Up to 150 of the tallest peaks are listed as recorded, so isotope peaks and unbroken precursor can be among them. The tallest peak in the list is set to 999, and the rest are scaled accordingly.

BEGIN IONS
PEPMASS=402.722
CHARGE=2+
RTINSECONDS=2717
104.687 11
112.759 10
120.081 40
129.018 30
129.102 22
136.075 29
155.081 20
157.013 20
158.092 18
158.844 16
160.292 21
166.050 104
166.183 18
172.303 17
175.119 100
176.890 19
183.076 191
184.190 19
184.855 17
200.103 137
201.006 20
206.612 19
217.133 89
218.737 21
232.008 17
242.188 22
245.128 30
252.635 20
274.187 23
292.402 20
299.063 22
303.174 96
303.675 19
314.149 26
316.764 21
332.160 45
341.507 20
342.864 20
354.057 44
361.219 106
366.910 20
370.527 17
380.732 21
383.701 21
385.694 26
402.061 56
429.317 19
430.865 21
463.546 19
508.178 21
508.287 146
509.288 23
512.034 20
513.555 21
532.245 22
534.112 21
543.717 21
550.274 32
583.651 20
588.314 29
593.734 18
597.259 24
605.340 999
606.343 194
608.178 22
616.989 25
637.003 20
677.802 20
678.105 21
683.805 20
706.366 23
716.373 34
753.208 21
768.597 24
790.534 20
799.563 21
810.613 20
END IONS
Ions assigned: 175.119: y1 +R | 274.187: y2 +V | 361.219: y3 +S | 508.287: y4 +F | 605.340: y5 +P | 303.174: y5++ | 200.103: b2 +AQ | 158.092: y1-NH3 | 588.314: y5-NH3 | 716.373: y6-NH3 | 183.076: b2-NH3 | 217.133: internal PF-CO | 245.128: internal PF | 314.149: internal PFS-H2O | 332.160: internal PFS | 120.081: immonium F | 303.675: y5++ isotope | 509.288: y4 isotope | 606.343: y5 isotope
Shortlist:
1) AQPFSVR (0.99)
Mods: none
Explained intensity: 64%
Backbone bonds with an ion: 5 of 6
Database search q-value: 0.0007
From protein: Uncharacterized protein (CHLRE_16g677000v5, A0A2K3CVB0)
Organism: Chlamydomonas reinhardtii
Neutral mass: 803.429 Da
Stretches of unproven order: A1-Q2

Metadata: Sample source (organism): Chlamydomonas reinhardtii. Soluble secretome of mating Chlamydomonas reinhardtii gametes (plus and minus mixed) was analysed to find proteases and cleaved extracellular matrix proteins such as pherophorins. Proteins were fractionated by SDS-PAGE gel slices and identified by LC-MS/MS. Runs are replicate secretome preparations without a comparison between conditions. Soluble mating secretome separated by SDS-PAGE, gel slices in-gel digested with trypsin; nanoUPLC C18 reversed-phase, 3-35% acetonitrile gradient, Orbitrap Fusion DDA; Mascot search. enzyme=trypsin. Measured on Orbitrap Fusion.